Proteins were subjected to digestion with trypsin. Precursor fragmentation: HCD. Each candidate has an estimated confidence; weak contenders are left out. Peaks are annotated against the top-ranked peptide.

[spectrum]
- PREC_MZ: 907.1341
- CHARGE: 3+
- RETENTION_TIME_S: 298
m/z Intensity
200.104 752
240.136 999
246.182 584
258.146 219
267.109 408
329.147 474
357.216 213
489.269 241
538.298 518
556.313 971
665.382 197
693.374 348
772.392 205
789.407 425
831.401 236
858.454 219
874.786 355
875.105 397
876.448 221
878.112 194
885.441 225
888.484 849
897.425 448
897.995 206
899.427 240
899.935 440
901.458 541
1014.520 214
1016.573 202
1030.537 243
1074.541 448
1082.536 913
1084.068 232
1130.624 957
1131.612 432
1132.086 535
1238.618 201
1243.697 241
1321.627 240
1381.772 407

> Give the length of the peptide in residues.
It has 23 residues.

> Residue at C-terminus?
Lysine [K].

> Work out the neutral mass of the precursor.
M = (m/z − 1.00728) × 3 = 2718.380 Da.

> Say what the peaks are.
246.182 [y2 +VK], 489.269 [y4 +NE], 789.407 [y7 +QTA], 888.484 [y8 +V], 1016.573 [y9 +K], 1130.624 [y10 +N], 1243.697 [y11 +L], 1132.086 [y19++], 200.104 [b2 +AQ], 329.147 [b3 +E], 556.313 [b5 +KV], 693.374 [b6 +H], 357.216 [y3-H2O], 772.392 [y7-NH3], 538.298 [b5-H2O], 1321.627 [b11-H2O], 901.458 [parent-NH3+++], 240.136 [int. EK-H2O], 258.146 [int. EK], 267.109 [int. HE]

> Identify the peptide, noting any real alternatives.
1. AQEKVHEMEKEHLNKVQTANEVK: 0.99